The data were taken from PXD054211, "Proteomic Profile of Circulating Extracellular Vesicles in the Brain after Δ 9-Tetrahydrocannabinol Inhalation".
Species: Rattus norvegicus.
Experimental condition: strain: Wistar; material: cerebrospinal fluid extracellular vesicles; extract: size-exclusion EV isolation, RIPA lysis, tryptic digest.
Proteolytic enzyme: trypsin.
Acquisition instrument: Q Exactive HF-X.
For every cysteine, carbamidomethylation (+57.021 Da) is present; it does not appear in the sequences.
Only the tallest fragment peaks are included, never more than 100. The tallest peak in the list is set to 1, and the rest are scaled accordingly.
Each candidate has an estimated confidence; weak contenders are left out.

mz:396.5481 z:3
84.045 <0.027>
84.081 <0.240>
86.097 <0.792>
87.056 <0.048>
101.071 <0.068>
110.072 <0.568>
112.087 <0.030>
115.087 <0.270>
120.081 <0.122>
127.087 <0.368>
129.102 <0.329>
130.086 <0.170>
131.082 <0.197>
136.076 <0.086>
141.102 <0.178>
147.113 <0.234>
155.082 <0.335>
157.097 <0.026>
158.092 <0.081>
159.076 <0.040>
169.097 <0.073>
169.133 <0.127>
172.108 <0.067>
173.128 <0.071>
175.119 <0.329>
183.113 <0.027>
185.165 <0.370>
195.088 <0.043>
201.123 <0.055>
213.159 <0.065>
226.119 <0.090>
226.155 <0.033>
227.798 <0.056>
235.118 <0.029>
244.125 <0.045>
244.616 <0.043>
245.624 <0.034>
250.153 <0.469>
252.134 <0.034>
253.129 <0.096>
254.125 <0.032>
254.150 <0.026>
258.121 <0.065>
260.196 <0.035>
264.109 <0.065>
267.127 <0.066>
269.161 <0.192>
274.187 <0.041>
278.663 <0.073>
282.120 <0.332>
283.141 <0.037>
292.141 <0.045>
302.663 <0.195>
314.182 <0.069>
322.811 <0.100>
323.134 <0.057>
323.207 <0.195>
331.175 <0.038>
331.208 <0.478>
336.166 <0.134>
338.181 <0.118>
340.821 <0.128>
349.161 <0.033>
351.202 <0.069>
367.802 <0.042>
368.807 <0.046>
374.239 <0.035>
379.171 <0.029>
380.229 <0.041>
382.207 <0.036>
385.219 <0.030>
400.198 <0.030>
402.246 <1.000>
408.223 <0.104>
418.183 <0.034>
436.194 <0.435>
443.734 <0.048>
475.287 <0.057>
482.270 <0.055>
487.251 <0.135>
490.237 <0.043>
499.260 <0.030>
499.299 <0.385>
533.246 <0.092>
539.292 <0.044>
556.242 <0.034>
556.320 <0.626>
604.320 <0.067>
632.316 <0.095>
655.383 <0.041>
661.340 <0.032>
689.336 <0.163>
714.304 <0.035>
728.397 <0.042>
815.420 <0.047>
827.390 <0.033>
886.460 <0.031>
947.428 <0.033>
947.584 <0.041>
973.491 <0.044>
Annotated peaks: 110.072 -> H immonium; 112.087 -> R-NH3 immonium; 127.087 -> int PG-CO; 129.102 -> int VG-CO; 141.102 -> int PA-CO; 155.082 -> int PG; 157.097 -> int VG; 158.092 -> y1-NH3; 169.097 -> int PA; 175.119 -> y1; 195.088 -> int GH; 226.119 -> int GPA; 235.118 -> int HP; 250.153 -> y5²⁺; 252.134 -> int PGP; 254.125 -> a3; 254.150 -> int GPV; 258.121 -> b6-H2O²⁺; 264.109 -> b3-H2O; 267.127 -> b6²⁺; 274.187 -> y2; 278.663 -> y6²⁺; 282.120 -> b3; 283.141 -> int GPAG; 292.141 -> int GHP; 314.182 -> y3-NH3; 331.208 -> y3; 336.166 -> b8-H2O²⁺; 349.161 -> int GHPG; 351.202 -> int PGPV; 379.171 -> b4; 385.219 -> y4-NH3; 402.246 -> y4; 408.223 -> int PGPVG; 418.183 -> b5-H2O; 436.194 -> b5; 482.270 -> y5-NH3; 499.299 -> y5; 533.246 -> b6; 539.292 -> y6-NH3; 556.320 -> y6; 604.320 -> a7; 632.316 -> b7; 655.383 -> y7; 661.340 -> a8; 689.336 -> b8
Candidates, best first:
  SGHPGPVGPAGVR (99%)
Formula: C51H82N18O15; Monoisotopic mass: 1186.6207 Da; Explained intensity: 59%; Cleavages seen: 10 of 12; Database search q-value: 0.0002; Taxon: Rattus norvegicus; Precursor neutral mass: 1186.622 Da; Order not shown by the fragments: S1-H3